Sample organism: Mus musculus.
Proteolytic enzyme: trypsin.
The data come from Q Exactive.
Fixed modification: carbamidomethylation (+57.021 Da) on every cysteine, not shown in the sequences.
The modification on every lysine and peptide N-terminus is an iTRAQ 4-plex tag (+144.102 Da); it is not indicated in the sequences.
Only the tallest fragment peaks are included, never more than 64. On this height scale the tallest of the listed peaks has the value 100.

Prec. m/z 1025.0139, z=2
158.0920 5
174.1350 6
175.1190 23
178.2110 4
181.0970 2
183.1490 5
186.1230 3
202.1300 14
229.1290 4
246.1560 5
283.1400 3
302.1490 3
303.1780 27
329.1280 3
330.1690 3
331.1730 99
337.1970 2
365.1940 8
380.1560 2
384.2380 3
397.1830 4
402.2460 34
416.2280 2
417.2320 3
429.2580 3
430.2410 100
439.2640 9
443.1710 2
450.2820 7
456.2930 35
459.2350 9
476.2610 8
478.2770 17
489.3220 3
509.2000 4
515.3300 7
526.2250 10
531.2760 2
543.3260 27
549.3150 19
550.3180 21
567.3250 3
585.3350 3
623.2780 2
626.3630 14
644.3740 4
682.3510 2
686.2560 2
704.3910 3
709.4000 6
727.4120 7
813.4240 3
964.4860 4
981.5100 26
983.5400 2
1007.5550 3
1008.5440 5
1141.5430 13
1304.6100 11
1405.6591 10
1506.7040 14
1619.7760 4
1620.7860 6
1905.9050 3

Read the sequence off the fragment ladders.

The precursor ion (m/z 1025.0139, charge 2+) has a neutral mass of 2048.013 Da.

y-ion series, C-terminus onward, starting at 19.018 (water plus a proton):
y1 175.1190: +156.1012 = R
y2 246.1560: +71.0370 = A
y4 456.2930: +210.1370 = maybe L/I + P; order not shown
y5 585.3350: +129.0420 = E
y7 813.4240: +228.0890 = maybe M + P, or N + N; order not shown
y9 981.5100: +168.0860 = maybe A + P; order not shown
y10 1141.5430: +160.0330 = C(+57.02)
y11 1304.6100: +163.0670 = Y
y12 1405.6591: +101.0491 = T
y13 1506.7040: +101.0449 = T
y14 1619.7760: +113.0720 = L/I
The last y ion falls 429.24 short of MH+, which corresponds to maybe E + R, or V + W, after taking off the terminal +144.10; order not shown

From a start of one proton (1.007), the b ions read from the N-terminal end:
b1 202.1300: +201.1227 = G with the terminal +144.10
b2 331.1730: +129.0430 = E
b3 430.2410: +99.0680 = V
b4 543.3260: +113.0850 = L/I
b5 644.3740: +101.0480 = T

So far the sequence reads GEVLTTYC<168.0860><228.0890>E<210.1370>AR, with masses in place of the unread parts. Read L as L or I.

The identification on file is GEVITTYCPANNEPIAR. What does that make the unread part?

PA accounts for the 168.0860 gap (calc. 168.090).
NN accounts for the 228.0890 gap (calc. 228.086).
PI accounts for the 210.1370 gap (calc. 210.137).
Peptide mass: 2048.012 Da (calculated).

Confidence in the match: very high
Interpreted peaks:
158.0920 → y1-17
174.1350 → a1
175.1190 → y1
202.1300 → b1
229.1290 → y2-17
246.1560 → y2
283.1400 → PAN internal
303.1780 → a2
329.1280 → CPA internal
331.1730 → b2
397.1830 → PANN internal
402.2460 → a3
430.2410 → b3
439.2640 → y4-17
443.1710 → CPAN internal
456.2930 → y4
515.3300 → a4
526.2250 → PANNE internal
543.3260 → b4
567.3250 → y5-18
585.3350 → y5
623.2780 → PANNEP internal
626.3630 → b5-18
644.3740 → b5
682.3510 → y6-17
727.4120 → b6-18
813.4240 → y7
964.4860 → y9-17
981.5100 → y9
1141.5430 → y10
1304.6100 → y11
1405.6591 → y12
1506.7040 → y13
1619.7760 → y14
1620.7860 → y14 isotope